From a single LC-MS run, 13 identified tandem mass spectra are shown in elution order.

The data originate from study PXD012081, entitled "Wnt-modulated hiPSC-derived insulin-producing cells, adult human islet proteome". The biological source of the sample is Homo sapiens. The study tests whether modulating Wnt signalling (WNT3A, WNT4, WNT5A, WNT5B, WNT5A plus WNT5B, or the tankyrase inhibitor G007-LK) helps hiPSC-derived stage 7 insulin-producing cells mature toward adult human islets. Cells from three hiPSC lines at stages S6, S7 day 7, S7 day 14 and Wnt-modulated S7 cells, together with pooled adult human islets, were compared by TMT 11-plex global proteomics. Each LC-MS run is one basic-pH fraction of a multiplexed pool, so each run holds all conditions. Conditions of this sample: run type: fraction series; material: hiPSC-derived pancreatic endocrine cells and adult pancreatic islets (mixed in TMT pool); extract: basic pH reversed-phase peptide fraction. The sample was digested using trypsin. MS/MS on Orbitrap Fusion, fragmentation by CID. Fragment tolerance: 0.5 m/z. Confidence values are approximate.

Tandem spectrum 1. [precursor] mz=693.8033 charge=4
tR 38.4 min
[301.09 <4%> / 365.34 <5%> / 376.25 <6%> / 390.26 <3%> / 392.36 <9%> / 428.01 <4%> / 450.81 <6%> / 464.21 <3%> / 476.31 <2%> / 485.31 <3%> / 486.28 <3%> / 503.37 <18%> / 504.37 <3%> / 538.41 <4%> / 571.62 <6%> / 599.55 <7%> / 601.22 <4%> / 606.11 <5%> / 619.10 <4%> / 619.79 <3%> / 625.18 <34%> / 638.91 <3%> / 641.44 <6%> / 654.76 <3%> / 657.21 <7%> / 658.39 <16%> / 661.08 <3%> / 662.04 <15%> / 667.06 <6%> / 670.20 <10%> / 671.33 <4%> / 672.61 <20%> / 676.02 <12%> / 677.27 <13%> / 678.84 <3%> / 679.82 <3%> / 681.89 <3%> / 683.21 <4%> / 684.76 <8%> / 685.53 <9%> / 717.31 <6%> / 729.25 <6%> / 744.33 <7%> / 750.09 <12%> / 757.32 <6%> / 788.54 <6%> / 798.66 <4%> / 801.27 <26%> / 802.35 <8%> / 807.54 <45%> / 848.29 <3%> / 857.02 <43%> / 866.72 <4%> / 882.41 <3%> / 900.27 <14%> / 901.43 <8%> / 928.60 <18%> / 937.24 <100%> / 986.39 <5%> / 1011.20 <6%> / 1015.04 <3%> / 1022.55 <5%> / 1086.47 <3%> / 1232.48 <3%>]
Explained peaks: 464.21 y3 +C(+57.02)ER; 601.22 y4 +H; 729.25 y6 +GA; 670.20 y11²⁺; 750.09 y12²⁺ +C(+57.02); 807.54 y13²⁺ +D; 857.02 y14²⁺ +V; 937.24 y15²⁺ +C(+57.02); 625.18 y15³⁺; 986.39 y16²⁺ +V; 1015.04 y17²⁺ +G; 677.27 y17³⁺; 390.26 b1 +(+229.16)-C(+57.02); 503.37 b2 +L; 657.21 b4 +PG; 744.33 b5 +S; 801.27 b6 +G; 900.27 b7 +V; 1022.55 b16²⁺; 1086.47 b18²⁺ +GA; 882.41 b7-H2O; 504.37 b2 iso1; 802.35 b6 iso1; 901.43 b7 iso1
Candidate peptides: {"(+229.16)-C(+57.02)LPGSGVC(+57.02)VDC(+57.02)QHNTEGAHC(+57.02)ER": "99%"}
Chemical formula: C106[13C]4H175N36[15N]O39S4 | Precursor mass error: +0.2 ppm | Matched intensity: 61% | Bond coverage: 13 of 21 | From protein: Laminin subunit alpha-5 (LAMA5, O15230)

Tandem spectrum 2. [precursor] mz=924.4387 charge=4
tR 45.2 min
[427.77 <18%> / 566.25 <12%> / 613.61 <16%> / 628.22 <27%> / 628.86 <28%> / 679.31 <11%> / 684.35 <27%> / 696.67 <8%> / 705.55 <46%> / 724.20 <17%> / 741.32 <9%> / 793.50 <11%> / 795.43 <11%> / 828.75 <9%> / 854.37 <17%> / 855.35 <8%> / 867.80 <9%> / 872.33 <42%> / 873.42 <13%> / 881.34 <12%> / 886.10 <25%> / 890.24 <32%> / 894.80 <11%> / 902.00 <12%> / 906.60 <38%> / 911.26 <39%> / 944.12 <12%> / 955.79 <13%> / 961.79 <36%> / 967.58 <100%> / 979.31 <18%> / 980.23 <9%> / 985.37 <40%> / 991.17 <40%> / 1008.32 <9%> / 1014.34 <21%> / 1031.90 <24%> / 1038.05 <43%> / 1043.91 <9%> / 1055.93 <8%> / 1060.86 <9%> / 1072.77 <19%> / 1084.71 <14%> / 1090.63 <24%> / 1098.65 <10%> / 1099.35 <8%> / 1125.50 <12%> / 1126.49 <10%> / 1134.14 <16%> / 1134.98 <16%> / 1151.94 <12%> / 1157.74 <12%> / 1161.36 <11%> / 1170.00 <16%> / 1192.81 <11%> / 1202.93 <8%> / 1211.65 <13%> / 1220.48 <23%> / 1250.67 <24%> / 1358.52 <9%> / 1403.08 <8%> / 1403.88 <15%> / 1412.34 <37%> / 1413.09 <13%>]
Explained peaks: 566.25 y6; 724.20 y8 +SA; 795.43 y9 +A; 1055.93 y22²⁺; 1099.35 y23²⁺ +S; 1170.00 y25²⁺ +AA; 1220.48 y26²⁺ +T; 1412.34 y30²⁺; 684.35 b5; 872.33 b7 +ST; 1250.67 b24²⁺; 1358.52 b26²⁺ +TN; 854.37 b7-H2O; 855.35 b7-H2O iso1; 873.42 b7 iso1
Candidate peptides: {"(+229.16)-IQAAASTPTNATAASDANTGDRGQTNNAASASASNST": "90%"}
Chemical formula: C142[13C]4H241N48[15N]O63 | Precursor mass error: -0.2 ppm | Matched intensity: 22% | Bond coverage: 11 of 36 | From protein: Glycogen synthase kinase-3 beta (GSK3B, P49841)

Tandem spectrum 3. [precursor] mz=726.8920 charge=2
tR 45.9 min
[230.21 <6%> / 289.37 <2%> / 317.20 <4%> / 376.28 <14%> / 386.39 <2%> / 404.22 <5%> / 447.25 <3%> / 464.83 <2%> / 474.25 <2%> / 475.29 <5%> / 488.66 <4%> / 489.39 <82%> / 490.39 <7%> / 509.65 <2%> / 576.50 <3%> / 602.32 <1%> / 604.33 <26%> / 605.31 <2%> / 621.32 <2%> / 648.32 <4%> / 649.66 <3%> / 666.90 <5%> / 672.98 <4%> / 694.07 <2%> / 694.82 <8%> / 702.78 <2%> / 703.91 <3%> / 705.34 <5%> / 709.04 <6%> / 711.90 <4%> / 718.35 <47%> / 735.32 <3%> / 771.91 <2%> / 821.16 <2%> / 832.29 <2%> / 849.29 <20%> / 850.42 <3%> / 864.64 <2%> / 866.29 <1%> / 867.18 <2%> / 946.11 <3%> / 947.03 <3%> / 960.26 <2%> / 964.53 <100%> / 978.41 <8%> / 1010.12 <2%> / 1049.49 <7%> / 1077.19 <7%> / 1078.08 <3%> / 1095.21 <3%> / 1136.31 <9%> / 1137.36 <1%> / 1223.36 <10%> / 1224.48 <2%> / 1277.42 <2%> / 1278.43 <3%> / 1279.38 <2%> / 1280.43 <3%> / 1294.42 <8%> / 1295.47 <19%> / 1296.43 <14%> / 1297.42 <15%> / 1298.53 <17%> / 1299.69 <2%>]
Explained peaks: 489.39 y2 +LK(+229.16); 735.32 y4 +MD; 978.41 y6 +EN; 1136.31 y8 +SA; 317.20 b1 +(+229.16)-S; 404.22 b2 +S; 475.29 b3 +A; 964.53 b7; 447.25 a3; 376.28 y1 or a2; 604.33 y3 or b4; 849.29 b6 or y5; 490.39 y2 iso1; 1137.36 y8 iso1
Candidate peptides: {"(+229.16)-SSAENMDLK(+229.16)": "99%"}
Chemical formula: C55[13C]8H107N13[15N]2O21S | Precursor mass error: -0.1 ppm | Matched intensity: 53% | Bond coverage: 5 of 8 | From protein: Reticulon-4 (RTN4, Q9NQC3)

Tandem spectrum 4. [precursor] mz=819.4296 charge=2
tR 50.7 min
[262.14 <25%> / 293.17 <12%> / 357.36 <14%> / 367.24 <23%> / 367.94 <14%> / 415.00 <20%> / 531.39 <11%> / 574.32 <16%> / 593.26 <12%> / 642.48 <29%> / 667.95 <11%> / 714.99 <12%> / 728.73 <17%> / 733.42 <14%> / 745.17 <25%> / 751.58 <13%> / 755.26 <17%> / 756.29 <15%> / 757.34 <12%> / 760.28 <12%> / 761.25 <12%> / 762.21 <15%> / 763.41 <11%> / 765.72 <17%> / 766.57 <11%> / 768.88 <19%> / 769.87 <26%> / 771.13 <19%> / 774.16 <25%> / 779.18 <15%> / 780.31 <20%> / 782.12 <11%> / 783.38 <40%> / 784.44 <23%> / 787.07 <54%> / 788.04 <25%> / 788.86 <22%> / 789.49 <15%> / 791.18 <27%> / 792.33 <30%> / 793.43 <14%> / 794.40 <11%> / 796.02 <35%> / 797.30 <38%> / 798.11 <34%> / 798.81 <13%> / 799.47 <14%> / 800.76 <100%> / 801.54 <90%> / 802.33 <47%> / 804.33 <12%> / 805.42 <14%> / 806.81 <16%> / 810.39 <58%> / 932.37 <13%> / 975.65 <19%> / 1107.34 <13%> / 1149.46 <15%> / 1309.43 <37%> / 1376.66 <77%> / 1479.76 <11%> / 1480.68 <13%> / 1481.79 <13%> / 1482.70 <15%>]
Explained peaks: 262.14 y2 +SR; 593.26 y5 +SED; 1107.34 y11; 1309.43 y13 +TT; 531.39 b3 +(+229.16)-VTT; 774.16 b6 +GVS; 1376.66 b12; 760.28 y7-NH3; 810.39 precursor-H2O²⁺
Candidate peptides: {"(+229.16)-VTTGVSSIASEDSR": "90%"}
Chemical formula: C64[13C]4H117N18[15N]O27 | Precursor mass error: -1.5 ppm | Matched intensity: 18% | Bond coverage: 5 of 13 | From protein: Teneurin-2 (TENM2, Q9NT68)

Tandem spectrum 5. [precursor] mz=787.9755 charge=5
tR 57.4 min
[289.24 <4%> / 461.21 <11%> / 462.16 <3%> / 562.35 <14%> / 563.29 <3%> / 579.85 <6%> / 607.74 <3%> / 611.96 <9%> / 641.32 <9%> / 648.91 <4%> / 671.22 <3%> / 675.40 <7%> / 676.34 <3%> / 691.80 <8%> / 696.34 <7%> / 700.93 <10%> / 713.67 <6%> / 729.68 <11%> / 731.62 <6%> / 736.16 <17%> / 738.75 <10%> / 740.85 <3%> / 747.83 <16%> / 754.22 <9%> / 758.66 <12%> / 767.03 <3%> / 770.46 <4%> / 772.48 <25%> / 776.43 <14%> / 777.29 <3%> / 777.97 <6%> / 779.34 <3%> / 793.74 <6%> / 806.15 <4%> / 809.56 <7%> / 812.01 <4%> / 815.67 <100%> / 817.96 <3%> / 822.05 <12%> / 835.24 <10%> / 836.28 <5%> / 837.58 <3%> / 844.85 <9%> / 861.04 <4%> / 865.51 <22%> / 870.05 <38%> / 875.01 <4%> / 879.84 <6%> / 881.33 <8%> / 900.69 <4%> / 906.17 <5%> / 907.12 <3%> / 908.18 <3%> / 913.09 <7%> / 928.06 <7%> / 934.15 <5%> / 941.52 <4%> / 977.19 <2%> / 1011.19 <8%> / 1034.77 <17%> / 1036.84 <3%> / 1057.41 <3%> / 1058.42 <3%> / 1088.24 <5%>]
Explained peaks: 289.24 y2 +NR; 461.21 y4 +GD; 562.35 y5 +T; 675.40 y6 +I; 772.48 b16³⁺; 1034.77 b24³⁺; 736.16 b10-H2O²⁺; 729.68 b3 or b15³⁺; 462.16 y4 iso1; 563.29 y5 iso1; 676.34 y6 iso1
Candidate peptides: {"(+229.16)-K(+229.16)AAEAHVDAHYYEQNEQPTGTC(+57.02)AAC(+57.02)ITGDNR": "99%"}
Chemical formula: C159[13C]8H257N47[15N]2O57S2 | Precursor mass error: +1.1 ppm | Matched intensity: 20% | Bond coverage: 6 of 30 | From protein: Adenosine kinase (ADK, P55263)

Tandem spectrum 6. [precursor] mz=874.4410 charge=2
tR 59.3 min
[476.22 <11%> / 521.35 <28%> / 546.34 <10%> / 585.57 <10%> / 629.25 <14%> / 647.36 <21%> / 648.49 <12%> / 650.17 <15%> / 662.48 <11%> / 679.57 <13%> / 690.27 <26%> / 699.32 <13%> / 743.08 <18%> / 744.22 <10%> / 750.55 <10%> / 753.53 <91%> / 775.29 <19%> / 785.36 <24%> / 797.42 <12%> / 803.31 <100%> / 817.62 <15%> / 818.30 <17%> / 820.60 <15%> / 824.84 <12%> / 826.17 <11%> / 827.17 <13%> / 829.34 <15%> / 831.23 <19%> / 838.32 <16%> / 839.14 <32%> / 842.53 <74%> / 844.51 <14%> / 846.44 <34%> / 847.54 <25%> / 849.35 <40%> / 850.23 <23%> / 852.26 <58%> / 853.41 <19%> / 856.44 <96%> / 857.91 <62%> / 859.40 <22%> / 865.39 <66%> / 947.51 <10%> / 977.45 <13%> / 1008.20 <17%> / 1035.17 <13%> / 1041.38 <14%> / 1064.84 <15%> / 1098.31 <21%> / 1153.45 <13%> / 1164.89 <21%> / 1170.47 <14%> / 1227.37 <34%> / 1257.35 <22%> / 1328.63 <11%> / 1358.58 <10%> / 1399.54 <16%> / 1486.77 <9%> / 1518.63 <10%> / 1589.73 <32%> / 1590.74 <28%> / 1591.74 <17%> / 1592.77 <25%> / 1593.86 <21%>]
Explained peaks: 650.17 y6; 1170.47 y8 +YK(+229.16); 585.57 y8²⁺; 1257.35 y9 +S; 629.25 y9²⁺; 1358.58 y10 +T; 679.57 y10²⁺; 753.53 y11²⁺ +F; 817.62 y12²⁺ +E; 1098.31 b7; 1227.37 b8 +E; 1328.63 b9 +T; 1399.54 b10 +A; 1153.45 y8-NH3; 865.39 precursor-H2O²⁺
Candidate peptides: {"(+42.01)-AEFTSYK(+229.16)ETASSR": "99%"}
Chemical formula: C73[13C]4H119N18[15N]O27 | Precursor mass error: +2.7 ppm | Matched intensity: 23% | Bond coverage: 9 of 12 | From protein: Leucine zipper protein 1 (LUZP1, Q86V48)

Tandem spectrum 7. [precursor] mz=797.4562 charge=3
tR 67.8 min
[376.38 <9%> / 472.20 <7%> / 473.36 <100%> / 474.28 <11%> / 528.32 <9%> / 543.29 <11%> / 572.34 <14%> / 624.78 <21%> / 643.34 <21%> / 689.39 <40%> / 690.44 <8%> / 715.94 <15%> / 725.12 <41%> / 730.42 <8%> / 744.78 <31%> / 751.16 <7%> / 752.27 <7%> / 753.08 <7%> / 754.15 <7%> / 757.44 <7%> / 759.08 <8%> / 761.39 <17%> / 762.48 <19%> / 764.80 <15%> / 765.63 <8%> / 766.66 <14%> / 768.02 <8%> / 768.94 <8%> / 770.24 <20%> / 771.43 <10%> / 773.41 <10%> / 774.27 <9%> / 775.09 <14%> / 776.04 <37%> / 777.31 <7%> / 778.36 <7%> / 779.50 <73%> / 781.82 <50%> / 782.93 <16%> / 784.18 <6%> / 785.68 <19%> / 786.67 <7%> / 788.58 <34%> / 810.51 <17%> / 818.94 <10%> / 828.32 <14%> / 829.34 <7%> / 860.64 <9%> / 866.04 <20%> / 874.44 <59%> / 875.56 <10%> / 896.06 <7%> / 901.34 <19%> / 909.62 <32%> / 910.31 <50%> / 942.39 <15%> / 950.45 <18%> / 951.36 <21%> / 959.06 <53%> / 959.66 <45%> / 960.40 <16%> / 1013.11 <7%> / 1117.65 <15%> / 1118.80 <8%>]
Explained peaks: 376.38 y1 +K(+229.16); 473.36 y2 +P; 572.34 y3 +V; 643.34 y4 +A; 828.32 y6 +GQ; 942.39 y7 +N; 543.29 b5²⁺; 624.78 b6²⁺ +Y; 689.39 b7²⁺ +E; 725.12 b8²⁺ +A; 781.82 b9²⁺ +N; 874.44 b11²⁺ +GQ; 910.31 b12²⁺ +A; 959.66 b13²⁺ +V; 715.94 b8-H2O²⁺; 810.51 b10²⁺ or y6-H2O; 474.28 y2 iso1; 829.34 y6 iso1
Candidate peptides: {"(+229.16)-QK(+229.16)C(+57.02)PLYEANGQAVPK(+229.16)": "99%"}
Chemical formula: C98[13C]12H179N24[15N]3O29S | Precursor mass error: +3.0 ppm | Matched intensity: 43% | Bond coverage: 9 of 14 | From protein: Lysine-specific histone demethylase 1A (KDM1A, O60341)

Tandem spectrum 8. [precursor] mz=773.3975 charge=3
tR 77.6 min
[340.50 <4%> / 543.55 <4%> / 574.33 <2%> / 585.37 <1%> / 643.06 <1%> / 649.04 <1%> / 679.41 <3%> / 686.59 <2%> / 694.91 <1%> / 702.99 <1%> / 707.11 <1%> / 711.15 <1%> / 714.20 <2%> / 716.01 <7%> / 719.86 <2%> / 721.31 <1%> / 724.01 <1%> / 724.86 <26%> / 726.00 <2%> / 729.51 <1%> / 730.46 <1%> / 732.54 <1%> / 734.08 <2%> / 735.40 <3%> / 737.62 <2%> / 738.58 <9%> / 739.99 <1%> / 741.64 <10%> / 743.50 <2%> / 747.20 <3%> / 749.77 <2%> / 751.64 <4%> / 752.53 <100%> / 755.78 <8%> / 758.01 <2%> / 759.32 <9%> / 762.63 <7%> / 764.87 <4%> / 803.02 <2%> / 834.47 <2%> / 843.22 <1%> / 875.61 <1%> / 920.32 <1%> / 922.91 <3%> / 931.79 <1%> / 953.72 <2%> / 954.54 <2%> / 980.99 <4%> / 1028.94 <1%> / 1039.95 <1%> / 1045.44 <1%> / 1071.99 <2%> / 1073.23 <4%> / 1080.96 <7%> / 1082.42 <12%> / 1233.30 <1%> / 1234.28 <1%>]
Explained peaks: 679.41 y3 +FK(+229.16)R; 340.50 y3²⁺; 738.58 y9²⁺; 980.99 y13²⁺; 714.20 b4
Candidate peptides: {"(+229.16)-QVQEENFEYQDFK(+229.16)R": "90%"}
Chemical formula: C98[13C]8H158N24[15N]2O32 | Precursor mass error: -1.6 ppm | Matched intensity: 8% | Bond coverage: 4 of 13 | From protein: Kinesin-like protein KIF14 (KIF14, Q15058)

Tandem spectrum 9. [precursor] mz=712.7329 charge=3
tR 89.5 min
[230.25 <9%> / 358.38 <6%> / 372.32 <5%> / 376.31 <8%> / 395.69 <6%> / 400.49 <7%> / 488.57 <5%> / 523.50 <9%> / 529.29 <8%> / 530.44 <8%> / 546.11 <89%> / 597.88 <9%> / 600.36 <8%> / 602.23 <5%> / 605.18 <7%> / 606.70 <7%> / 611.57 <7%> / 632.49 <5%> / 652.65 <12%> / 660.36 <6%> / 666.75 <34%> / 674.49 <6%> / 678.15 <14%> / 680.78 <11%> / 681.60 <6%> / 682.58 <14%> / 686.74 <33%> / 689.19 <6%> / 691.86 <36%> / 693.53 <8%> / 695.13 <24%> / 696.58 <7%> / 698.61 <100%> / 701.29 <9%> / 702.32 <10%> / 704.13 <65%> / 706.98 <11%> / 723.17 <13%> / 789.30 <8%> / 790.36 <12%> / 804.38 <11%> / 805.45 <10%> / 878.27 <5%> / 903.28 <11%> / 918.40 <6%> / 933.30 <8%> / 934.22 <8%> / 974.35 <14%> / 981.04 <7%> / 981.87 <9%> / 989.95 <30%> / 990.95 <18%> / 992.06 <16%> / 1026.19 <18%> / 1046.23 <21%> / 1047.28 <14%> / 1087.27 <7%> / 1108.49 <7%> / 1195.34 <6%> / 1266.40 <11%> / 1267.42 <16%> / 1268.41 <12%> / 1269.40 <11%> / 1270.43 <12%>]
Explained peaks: 529.29 y4; 933.30 y7 +QIY; 918.40 y13²⁺; 488.57 b5²⁺; 546.11 b6²⁺ +D; 602.23 b7²⁺ +L; 666.75 b8²⁺ +Q; 723.17 b9²⁺ +I; 804.38 b10²⁺ +Y; 981.87 b13²⁺ +PQE; 702.32 y11-H2O²⁺; 706.98 precursor-H2O³⁺
Candidate peptides: {"(+229.16)-AGK(+229.16)PYDLQIYPQER": "99%"}
Chemical formula: C92[13C]8H156N22[15N]2O27 | Precursor mass error: -0.6 ppm | Matched intensity: 22% | Bond coverage: 8 of 13 | From protein: Dipeptidyl peptidase 8 (DPP8, Q6V1X1)

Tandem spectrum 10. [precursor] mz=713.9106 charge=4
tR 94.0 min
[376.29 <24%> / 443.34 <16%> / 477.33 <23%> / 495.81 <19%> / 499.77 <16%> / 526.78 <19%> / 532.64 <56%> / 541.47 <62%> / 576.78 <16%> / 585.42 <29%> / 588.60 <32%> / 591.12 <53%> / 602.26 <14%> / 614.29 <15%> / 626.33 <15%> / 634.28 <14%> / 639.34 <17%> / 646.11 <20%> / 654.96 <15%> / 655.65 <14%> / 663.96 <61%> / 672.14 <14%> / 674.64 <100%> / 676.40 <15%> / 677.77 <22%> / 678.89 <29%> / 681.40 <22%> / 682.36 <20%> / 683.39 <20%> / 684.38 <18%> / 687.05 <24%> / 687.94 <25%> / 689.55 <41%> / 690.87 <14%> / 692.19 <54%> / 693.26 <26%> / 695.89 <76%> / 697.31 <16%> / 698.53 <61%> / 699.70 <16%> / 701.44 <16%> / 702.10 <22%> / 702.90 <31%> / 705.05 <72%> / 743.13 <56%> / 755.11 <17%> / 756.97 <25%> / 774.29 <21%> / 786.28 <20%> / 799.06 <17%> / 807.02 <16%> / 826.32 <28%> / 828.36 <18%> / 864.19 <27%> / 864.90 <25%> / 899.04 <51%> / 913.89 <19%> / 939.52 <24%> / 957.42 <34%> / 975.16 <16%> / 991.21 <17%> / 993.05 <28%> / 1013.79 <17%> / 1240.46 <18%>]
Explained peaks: 376.29 y1 +K(+229.16); 477.33 y2 +T; 591.12 y3 +N; 588.60 y6²⁺ +NLK(+229.16); 674.64 y8²⁺ +GD; 743.13 y9²⁺ +H; 495.81 y9³⁺; 807.02 y10²⁺ +Q; 864.90 y11²⁺ +D; 576.78 y11³⁺; 913.89 y12²⁺ +V; 957.42 y13²⁺ +S; 756.97 y16³⁺ +LQI; 585.42 b3 +(+229.16)-VQQ; 698.53 b4 +L; 826.32 b5 +Q; 939.52 b6 +I; 1240.46 b9 +SVD; 681.40 b4-NH3; 699.70 b4 iso1
Candidate peptides: {"(+229.16)-VQQLQISVDQHGDNLK(+229.16)NTK(+229.16)": "99%"}
Chemical formula: C115[13C]12H213N32[15N]3O38 | Precursor mass error: +0.3 ppm | Matched intensity: 36% | Bond coverage: 13 of 18 | From protein: Keratin, type II cytoskeletal 4 (KRT4, P19013)

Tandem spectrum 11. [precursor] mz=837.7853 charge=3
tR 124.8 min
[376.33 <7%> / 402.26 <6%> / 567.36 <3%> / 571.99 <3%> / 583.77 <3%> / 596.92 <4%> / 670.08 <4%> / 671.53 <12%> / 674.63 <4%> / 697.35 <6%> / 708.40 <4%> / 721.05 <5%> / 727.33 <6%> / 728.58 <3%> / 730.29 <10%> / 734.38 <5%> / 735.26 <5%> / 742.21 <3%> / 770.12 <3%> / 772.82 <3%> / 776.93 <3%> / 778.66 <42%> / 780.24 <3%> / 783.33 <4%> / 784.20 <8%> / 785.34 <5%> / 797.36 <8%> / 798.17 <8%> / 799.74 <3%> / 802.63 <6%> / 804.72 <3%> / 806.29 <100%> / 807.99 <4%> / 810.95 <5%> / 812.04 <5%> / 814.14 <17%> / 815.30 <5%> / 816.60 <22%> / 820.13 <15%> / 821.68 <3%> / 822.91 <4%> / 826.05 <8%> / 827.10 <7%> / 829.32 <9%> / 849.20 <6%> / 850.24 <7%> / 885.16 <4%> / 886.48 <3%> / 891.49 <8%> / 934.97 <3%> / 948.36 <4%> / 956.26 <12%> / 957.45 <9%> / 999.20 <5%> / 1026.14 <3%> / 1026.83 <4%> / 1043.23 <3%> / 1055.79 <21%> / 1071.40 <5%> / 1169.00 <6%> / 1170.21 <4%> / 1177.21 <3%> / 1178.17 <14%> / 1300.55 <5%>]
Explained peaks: 956.26 y9; 1071.40 y10 +D; 891.49 y16²⁺; 730.29 b5; 886.48 b6 +R; 671.53 b10²⁺; 778.66 b12²⁺ +VD; 948.36 b16²⁺; 1055.79 b18²⁺ +VD; 1169.00 b20²⁺ +LN; 814.14 y7 or b13²⁺; 957.45 y9 iso1
Candidate peptides: {"(+229.16)-SQLGDRLNVEVDAAPTVDLNR": "99%"}
Chemical formula: C103[13C]4H180N31[15N]O37 | Precursor mass error: +2.0 ppm | Matched intensity: 28% | Bond coverage: 8 of 20

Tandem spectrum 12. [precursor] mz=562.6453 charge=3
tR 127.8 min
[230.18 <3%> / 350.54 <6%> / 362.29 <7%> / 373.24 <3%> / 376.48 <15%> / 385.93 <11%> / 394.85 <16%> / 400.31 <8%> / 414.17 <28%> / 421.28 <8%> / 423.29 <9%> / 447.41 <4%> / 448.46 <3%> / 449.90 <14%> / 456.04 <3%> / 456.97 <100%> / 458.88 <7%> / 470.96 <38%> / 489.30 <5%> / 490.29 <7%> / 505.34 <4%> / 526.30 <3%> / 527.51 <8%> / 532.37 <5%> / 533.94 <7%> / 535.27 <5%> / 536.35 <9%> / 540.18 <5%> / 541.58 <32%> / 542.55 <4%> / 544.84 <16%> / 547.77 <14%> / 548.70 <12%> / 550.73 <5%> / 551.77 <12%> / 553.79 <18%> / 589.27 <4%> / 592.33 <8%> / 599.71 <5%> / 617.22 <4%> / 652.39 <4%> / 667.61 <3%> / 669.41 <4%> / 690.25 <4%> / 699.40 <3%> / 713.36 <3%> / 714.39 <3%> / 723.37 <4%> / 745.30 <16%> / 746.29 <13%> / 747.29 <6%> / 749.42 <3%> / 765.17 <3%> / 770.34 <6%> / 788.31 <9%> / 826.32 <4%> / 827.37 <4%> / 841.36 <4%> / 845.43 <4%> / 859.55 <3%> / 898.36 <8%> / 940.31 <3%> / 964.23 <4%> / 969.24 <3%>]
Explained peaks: 535.27 y4; 592.33 y5 +G; 788.31 y7 +PV; 394.85 y7²⁺; 845.43 y8 +G; 423.29 y8²⁺; 458.88 y9²⁺ +A; 550.73 y11²⁺ +LA; 470.96 b2 +(+229.16)-LQ; 699.40 b4 +DL; 841.36 b6 +AA; 421.28 b6²⁺; 547.77 b9²⁺ +GPV; 414.17 y8-H2O²⁺; 541.58 y11-H2O²⁺; 449.90 b7²⁺ or y9-H2O²⁺
Candidate peptides: {"(+229.16)-LQDLAAGPVGSLC(+57.02)R": "99%"}
Chemical formula: C69[13C]4H125N20[15N]O22S | Precursor mass error: +0.4 ppm | Matched intensity: 34% | Bond coverage: 8 of 13 | From protein: Protein NCBP2AS2 (NCBP2AS2, Q69YL0)

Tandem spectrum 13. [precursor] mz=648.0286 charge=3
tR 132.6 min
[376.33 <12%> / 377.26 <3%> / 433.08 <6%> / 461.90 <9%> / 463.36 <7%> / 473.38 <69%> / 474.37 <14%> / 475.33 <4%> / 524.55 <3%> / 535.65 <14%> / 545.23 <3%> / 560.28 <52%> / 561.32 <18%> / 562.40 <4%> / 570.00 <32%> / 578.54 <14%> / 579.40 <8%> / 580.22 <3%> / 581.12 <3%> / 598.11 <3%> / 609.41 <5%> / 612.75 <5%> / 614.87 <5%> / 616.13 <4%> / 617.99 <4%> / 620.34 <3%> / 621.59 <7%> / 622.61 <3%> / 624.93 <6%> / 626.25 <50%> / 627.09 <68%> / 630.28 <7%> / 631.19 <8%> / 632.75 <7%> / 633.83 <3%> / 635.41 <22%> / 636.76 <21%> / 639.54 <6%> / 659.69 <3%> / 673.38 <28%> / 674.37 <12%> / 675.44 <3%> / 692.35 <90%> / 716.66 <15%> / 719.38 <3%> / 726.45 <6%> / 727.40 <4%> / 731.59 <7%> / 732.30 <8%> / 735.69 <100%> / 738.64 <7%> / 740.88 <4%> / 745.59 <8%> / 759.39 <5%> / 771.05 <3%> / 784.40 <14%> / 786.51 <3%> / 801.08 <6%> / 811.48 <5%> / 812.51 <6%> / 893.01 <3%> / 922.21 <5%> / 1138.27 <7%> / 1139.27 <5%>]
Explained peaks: 376.33 y1 +K(+229.16); 473.38 y2 +P; 560.28 y3 +S; 673.38 y4 +I; 786.51 y5 +I; 631.19 b4; 759.39 b5 +Q; 461.90 b6²⁺ +Y; 535.65 b7²⁺ +F; 578.54 b8²⁺ +S; 635.41 b9²⁺ +I; 692.35 b10²⁺ +I; 735.69 b11²⁺ +S; 570.00 b8-H2O²⁺; 626.25 b9-H2O²⁺; 377.26 y1 iso1; 474.37 y2 iso1; 561.32 y3 iso1; 674.37 y4 iso1
Candidate peptides: {"(+229.16)-ESGQQYFSIISPK(+229.16)": "99%"}
Chemical formula: C83[13C]8H142N18[15N]2O26 | Precursor mass error: +1.4 ppm | Matched intensity: 63% | Bond coverage: 9 of 12 | From protein: Uncharacterized protein C1orf50 (C1orf50, Q9BV19)